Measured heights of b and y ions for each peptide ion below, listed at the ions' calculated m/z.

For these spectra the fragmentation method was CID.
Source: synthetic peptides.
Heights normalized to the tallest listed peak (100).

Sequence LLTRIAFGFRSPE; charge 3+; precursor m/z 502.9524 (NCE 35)
<pre>
148.060 : 1 y1
227.175 : 13 b2
242.666 : 2 b4^2+
245.113 : 5 y2
299.208 : 2 b5^2+
318.161 : 4 y5^2+
328.223 : 2 b3
332.145 : 4 y3
334.726 : 8 b6^2+
346.672 : 16 y6^2+
408.261 : 13 b7^2+
420.206 : 35 y7^2+
436.771 : 9 b8^2+
455.725 : 2 y8^2+
484.324 : 9 b4
488.246 : 14 y4
510.305 : 1 b9^2+
512.267 : 1 y9^2+
588.356 : 6 b10^2+
590.317 : 4 y10^2+
597.408 : 3 b5
631.872 : 12 b11^2+
635.315 : 15 y5
640.841 : 100 y11^2+
668.445 : 15 b6
692.336 : 33 y6
697.383 : 21 y12^2+
815.514 : 5 b7
839.405 : 14 y7
872.535 : 2 b8
910.442 : 1 y8
1023.526 : 1 y9
</pre>

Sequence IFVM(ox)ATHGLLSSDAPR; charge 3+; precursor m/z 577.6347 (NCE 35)
<pre>
172.108 : 1 y3^2+
175.119 : 1 y1
261.160 : 12 b2
272.172 : 5 y2
273.138 : 1 y5^2+
316.654 : 6 y6^2+
343.209 : 15 y3
360.228 : 4 b3
373.196 : 7 y7^2+
408.707 : 1 b7^2+
437.218 : 3 b8^2+
458.236 : 24 y4
458.248 : 24 y9^2+
493.760 : 39 b9^2+
507.264 : 2 b4
526.778 : 6 y10^2+
545.268 : 29 y5
550.302 : 65 b10^2+
593.818 : 18 b11^2+
612.820 : 5 y12^2+
632.300 : 65 y6
637.334 : 5 b12^2+
679.348 : 1 b6
686.338 : 21 y13^2+
694.848 : 17 b13^2+
730.366 : 7 b14^2+
735.872 : 100 y14^2+
745.384 : 25 y7
778.893 : 1 b15^2+
809.406 : 17 y15^2+
816.407 : 2 b7
858.468 : 1 y8
873.429 : 4 b8
915.489 : 2 y9
986.513 : 30 b9
1099.597 : 8 b10
1186.629 : 1 b11
1459.725 : 1 b14
</pre>

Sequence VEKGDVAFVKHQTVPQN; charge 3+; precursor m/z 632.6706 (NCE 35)
<pre>
229.118 : 1 b2
261.119 : 1 y2
350.187 : 1 b7^2+
357.213 : 1 b3
358.172 : 20 y3
412.206 : 1 y7^2+
414.235 : 1 b4
423.721 : 1 b8^2+
457.241 : 1 y4
473.256 : 1 b9^2+
476.254 : 1 y8^2+
525.788 : 1 y9^2+
529.262 : 2 b5
537.303 : 1 b10^2+
558.288 : 2 y5
599.322 : 1 y10^2+
628.330 : 1 b6
669.862 : 3 b12^2+
684.375 : 2 y12^2+
686.347 : 1 y6
699.367 : 1 b7
720.386 : 4 b13^2+
741.889 : 1 y13^2+
769.920 : 100 b14^2+
770.399 : 100 y14^2+
818.446 : 1 b15^2+
823.406 : 1 y7
834.447 : 12 y15^2+
846.436 : 2 b8
882.476 : 14 b16^2+
898.968 : 1 y16^2+
945.504 : 2 b9
951.501 : 1 y8
1050.569 : 1 y9
1073.599 : 1 b10
1197.637 : 1 y10
1210.658 : 1 b11
1338.716 : 1 b12
1367.743 : 1 y12
1439.764 : 1 b13
1539.791 : 1 y14
</pre>

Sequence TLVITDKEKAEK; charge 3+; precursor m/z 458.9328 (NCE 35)
<pre>
147.113 : 1 y1
174.100 : 1 y3^2+
215.139 : 9 b2
238.147 : 1 y4^2+
276.155 : 1 y2
302.669 : 1 y5^2+
314.207 : 2 b3
347.193 : 1 y3
366.716 : 2 y6^2+
386.234 : 1 b7^2+
424.230 : 1 y7^2+
427.292 : 1 b4
474.753 : 3 y8^2+
475.287 : 2 y4
514.803 : 1 b9^2+
528.339 : 1 b5
531.295 : 13 y9^2+
550.322 : 1 b10^2+
580.830 : 100 y10^2+
604.330 : 1 y5
614.843 : 2 b11^2+
637.372 : 3 y11^2+
643.366 : 1 b6
732.425 : 1 y6
771.461 : 1 b7
847.452 : 1 y7
900.504 : 1 b8
948.500 : 1 y8
1099.636 : 1 b10
</pre>